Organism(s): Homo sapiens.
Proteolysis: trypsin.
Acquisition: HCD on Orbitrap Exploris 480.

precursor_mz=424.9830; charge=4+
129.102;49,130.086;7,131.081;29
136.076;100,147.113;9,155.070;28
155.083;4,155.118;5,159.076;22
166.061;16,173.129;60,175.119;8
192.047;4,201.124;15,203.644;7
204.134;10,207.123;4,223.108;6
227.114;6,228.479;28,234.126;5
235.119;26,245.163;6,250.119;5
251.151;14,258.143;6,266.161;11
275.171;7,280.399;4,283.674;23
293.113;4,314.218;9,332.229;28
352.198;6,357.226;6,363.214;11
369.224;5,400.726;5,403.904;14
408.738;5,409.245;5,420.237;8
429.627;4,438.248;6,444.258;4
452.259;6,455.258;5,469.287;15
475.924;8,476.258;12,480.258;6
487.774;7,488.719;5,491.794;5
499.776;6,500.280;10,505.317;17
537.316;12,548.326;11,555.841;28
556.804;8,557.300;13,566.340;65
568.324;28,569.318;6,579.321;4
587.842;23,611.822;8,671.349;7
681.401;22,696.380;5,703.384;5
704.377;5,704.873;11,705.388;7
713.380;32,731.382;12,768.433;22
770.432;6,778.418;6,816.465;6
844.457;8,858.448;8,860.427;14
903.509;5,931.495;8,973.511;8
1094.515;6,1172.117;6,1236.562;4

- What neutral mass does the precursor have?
  Neutral mass: 1695.903 Da; formula: (m/z − 1.00728) × 4.

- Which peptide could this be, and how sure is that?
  {"ASLSRPLNYEPHKGK": "99%"}

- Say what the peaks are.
  y1-H2O+ = 129.102; y1-NH3+ = 130.086; a2+ = 131.081; Y immonium = 136.076; y1+ = 147.113; b2+ = 159.076; y2+ = 204.134; y5++ = 283.674; y3-H2O+ = 314.218; y3+ = 332.229; int LSR = 357.226; b7++ = 363.214; b8++ = 420.237; int SLSR = 444.258; y4-NH3+ = 452.259; y4+ = 469.287; y12+++ = 475.924; y12+++ iso1 = 476.258; y5+ = 566.340; y12-H2O++ = 704.377; y12-NH3++ = 704.873; y12++ = 713.380; y7+ = 858.448

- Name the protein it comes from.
  Nucleolar and spindle-associated protein 1 (NUSAP1, Q9BXS6), residues 362 to 376.

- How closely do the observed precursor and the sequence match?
  The m/z should be 424.9837 in theory, so the error is -1.6 ppm.